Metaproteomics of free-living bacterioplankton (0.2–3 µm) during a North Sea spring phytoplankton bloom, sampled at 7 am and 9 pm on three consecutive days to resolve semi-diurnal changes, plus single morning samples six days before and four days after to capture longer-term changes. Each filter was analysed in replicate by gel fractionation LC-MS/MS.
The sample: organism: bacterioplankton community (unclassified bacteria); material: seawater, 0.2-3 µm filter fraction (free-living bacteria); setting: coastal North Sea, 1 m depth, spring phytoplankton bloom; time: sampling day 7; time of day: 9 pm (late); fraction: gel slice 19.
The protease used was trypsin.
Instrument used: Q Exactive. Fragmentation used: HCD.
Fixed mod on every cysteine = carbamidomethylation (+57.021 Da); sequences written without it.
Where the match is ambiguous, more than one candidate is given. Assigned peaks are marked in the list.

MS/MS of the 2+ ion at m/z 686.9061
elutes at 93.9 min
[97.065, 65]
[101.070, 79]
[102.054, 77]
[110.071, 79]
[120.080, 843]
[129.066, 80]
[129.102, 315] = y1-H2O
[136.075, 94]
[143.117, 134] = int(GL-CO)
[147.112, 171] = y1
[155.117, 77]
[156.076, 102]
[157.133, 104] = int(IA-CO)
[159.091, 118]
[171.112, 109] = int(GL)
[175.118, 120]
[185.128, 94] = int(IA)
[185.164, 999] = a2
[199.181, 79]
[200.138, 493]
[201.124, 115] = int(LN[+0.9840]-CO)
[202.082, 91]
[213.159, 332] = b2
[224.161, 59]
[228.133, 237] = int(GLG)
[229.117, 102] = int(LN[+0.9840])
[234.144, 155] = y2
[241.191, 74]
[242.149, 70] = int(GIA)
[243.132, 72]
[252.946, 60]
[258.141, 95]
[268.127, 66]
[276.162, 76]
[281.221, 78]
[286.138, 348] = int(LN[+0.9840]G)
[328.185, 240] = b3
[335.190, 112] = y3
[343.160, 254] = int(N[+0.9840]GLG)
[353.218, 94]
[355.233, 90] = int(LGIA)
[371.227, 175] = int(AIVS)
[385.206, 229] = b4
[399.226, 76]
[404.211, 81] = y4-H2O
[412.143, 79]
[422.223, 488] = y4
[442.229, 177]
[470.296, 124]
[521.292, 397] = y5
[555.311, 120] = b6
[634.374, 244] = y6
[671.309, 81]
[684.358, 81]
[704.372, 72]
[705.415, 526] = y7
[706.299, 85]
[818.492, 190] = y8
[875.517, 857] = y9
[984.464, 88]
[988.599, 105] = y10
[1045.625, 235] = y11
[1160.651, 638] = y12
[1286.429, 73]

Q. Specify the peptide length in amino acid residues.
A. The peptide has 14 residues.

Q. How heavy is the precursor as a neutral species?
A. The neutral mass is 1371.798 Da, from (m/z − 1.00728) × 2.

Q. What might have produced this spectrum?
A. VLN[+0.9840]GLGIAIVSTSK
Confidence: confident
Could also be: none

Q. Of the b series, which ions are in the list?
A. b2, b3, b4 and b6.

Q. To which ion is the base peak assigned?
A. At m/z 185.164: a2, corresponding to the first 2 residues (VL), charge 1+, minus CO.